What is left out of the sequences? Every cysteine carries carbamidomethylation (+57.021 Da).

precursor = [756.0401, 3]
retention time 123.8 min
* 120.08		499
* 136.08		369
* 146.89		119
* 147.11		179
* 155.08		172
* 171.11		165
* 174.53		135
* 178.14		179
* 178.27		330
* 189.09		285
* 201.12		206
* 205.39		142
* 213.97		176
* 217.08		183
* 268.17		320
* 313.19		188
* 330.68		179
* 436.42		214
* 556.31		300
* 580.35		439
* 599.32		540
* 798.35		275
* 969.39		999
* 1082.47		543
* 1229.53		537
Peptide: SEPGLLQAIQFLDDYYHEK
Conf.: fairly high
Modifications: none
Intensity explained: 51%
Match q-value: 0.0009
Neutral mass: 2265.098 Da
Fragment matches: 969.39 = y7; 1082.47 = y8; 120.08 = imm. F; 136.08 = imm. Y; 268.17 = internal PGL; 189.09 = a2; 313.19 = internal LQA; 217.08 = b2; 147.11 = y1; 155.08 = internal PG; 171.11 = internal GL

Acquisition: Organism: Staphylococcus aureus. The study asks how Staphylococcus aureus maintains population fitness in stationary phase after growth with excess glucose, proposing that acetate-induced protein damage triggers ClpXP-dependent cell death by degrading antioxidant capacity. Proteomes of a clpP mutant and wild type were compared in stationary phase, with three biological replicates per group. Enzymatic digestion was performed using trypsin. The instrument was Orbitrap Fusion Lumos.